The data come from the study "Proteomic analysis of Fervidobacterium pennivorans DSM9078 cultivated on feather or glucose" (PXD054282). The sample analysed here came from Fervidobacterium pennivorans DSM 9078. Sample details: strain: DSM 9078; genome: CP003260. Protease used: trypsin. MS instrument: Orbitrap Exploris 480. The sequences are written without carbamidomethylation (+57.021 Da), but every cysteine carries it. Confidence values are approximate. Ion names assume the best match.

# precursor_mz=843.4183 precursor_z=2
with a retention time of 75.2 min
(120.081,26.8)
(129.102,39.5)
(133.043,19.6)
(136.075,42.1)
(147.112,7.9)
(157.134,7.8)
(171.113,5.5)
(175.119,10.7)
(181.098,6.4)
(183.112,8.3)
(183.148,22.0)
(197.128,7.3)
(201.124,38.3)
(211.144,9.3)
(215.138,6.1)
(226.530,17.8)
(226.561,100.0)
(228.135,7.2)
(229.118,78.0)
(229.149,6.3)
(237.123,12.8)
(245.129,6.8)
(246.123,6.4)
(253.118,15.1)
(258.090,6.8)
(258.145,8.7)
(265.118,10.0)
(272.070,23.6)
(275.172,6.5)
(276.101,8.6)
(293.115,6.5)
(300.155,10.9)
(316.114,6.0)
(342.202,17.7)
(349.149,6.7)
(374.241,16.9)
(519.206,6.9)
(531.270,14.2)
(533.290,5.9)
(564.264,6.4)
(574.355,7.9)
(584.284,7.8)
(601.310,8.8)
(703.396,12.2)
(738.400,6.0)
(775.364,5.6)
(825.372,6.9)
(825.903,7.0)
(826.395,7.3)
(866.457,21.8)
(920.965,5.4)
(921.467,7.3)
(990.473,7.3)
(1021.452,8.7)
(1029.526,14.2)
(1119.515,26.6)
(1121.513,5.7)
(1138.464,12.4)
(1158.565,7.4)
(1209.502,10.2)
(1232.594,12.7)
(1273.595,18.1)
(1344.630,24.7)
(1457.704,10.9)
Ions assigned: 147.112 (y1); 275.172 (y2); 374.241 (y3); 574.355 (y5); 703.396 (y6); 866.457 (y7); 1029.526 (y8); 1158.565 (y9); 1273.595 (y10); 1344.630 (y11); 1457.704 (y12); 229.118 (b2); 342.202 (b3); 129.102 (y1-H2O); 258.145 (y2-NH3); 201.124 (a2); 300.155 (internal LAD); 316.114 (internal ADE); 136.075 (Imm-Y)
Match: VELADEYYESIVQK
P(correct): 0.99
Competing matches: -
Cleavages seen: 11 of 13 | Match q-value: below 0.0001 | Protein's organism: Fervidobacterium pennivorans | Order not fixed by the main ion series: V1-E2, S10-I11